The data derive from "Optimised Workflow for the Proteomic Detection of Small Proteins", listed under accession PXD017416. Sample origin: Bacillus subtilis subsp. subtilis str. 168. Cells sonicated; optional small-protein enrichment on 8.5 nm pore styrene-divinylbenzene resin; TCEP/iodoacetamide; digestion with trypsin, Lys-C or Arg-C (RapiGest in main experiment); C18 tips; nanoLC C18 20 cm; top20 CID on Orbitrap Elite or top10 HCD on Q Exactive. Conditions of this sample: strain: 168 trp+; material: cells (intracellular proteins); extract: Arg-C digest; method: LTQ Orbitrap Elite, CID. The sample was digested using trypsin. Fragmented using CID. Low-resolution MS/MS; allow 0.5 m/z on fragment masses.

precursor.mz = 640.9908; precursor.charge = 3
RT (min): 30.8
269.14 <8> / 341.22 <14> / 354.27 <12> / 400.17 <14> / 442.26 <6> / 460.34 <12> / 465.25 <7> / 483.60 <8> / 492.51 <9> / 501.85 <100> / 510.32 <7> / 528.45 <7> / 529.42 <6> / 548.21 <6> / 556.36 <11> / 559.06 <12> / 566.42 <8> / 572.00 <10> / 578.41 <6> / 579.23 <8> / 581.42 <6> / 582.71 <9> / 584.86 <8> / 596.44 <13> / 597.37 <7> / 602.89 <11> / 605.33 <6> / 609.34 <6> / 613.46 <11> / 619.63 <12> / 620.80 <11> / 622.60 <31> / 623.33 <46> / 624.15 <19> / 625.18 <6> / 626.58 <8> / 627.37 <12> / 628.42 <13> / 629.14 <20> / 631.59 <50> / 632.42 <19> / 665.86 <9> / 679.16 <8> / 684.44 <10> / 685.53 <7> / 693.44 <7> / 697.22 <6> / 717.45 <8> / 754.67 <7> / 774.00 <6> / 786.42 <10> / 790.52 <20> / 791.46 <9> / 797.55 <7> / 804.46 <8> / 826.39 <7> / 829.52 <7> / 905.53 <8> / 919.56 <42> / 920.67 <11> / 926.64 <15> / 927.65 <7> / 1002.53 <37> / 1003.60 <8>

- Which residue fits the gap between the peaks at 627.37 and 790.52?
  Observed difference: 163.15. Matching residue: tyrosine (Y). Residue mass: 163.06.

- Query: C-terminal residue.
  Lysine [K].

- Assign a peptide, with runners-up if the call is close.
  KVISTSTSDPDYAFYVK
Match confidence: high

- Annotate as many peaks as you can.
  - b3, 341.22
- b9(2+), 460.34
- y8(2+), 501.85
- y4, 556.36
- b11(2+), 566.42
- y10(2+), 602.89
- y5-18, 609.34
- y5, 627.37
- b7, 717.45
- y6, 790.52
- y6 iso1, 791.46
- b8, 804.46
- b15-18(2+), 829.52
- y7, 905.53
- b9, 919.56
- b9 iso1, 920.67
- y8, 1002.53
- y8 iso1, 1003.60

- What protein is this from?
  Anti-sigma-G factor Gin (csfB, P37534), residues 36 to 52.

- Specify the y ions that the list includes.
  y4, y5, y6, y7, y8 and y10.

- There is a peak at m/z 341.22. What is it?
  The signal at m/z 341.22 corresponds to b3, namely the first 3 residues (KVI), charge 1+.